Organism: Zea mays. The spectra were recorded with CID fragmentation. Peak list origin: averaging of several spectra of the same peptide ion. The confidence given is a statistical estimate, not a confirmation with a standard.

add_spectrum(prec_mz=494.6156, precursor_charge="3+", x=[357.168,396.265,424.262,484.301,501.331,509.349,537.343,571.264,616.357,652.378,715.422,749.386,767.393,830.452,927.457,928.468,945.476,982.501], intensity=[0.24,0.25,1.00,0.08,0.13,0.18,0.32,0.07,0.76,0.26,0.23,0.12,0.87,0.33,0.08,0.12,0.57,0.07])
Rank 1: RPGLIDDVDQLLK
Match confidence: very strong
Other contenders: none close
Formula: C65H112N18O21
Calculated monoisotopic mass: 1480.8249 Da
Bond coverage: 6 of 12
What each peak is:
y4 501.331
y5 +D 616.357
y6 +V 715.422
y7 +D 830.452
y8 +D 945.476
b4 424.262
b5 +I 537.343
b6 +D 652.378
b7 +D 767.393
y4-NH3 484.301
y8-H2O 927.457
b7-H2O 749.386
a4 396.265
a5 509.349
int. DQL 357.168